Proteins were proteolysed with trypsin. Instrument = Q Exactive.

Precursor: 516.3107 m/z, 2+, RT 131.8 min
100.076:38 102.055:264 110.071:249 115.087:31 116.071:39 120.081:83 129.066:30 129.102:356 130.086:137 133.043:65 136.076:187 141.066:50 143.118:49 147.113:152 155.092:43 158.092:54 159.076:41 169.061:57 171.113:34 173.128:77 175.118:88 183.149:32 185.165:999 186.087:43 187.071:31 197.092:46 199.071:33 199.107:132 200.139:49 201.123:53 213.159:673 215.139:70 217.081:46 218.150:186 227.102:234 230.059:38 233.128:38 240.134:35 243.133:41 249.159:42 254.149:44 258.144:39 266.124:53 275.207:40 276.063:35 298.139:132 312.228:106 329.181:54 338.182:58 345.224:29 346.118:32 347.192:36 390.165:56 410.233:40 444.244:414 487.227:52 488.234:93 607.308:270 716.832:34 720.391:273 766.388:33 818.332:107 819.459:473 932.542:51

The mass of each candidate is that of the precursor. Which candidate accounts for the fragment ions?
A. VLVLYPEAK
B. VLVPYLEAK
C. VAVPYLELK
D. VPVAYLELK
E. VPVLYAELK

A = VLVLYPEAK. Matching b and y ions: 11 for A, 9 for B, 3 for C, 2 for D and 2 for E.

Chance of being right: 99%
Ion assignments: 102.055 immonium E; 129.102 y1-H2O; 130.086 y1-NH3; 136.076 immonium Y; 147.113 y1; 185.165 a2; 199.107 internal PE-CO; 200.139 y2-H2O; 201.123 y2-NH3; 213.159 b2; 218.150 y2; 227.102 internal PE; 298.139 internal PEA; 312.228 b3; 329.181 y3-H2O; 347.192 y3; 390.165 internal YPE; 410.233 y7²⁺; 444.244 y4; 607.308 y5; 720.391 y6; 819.459 y7; 932.542 y8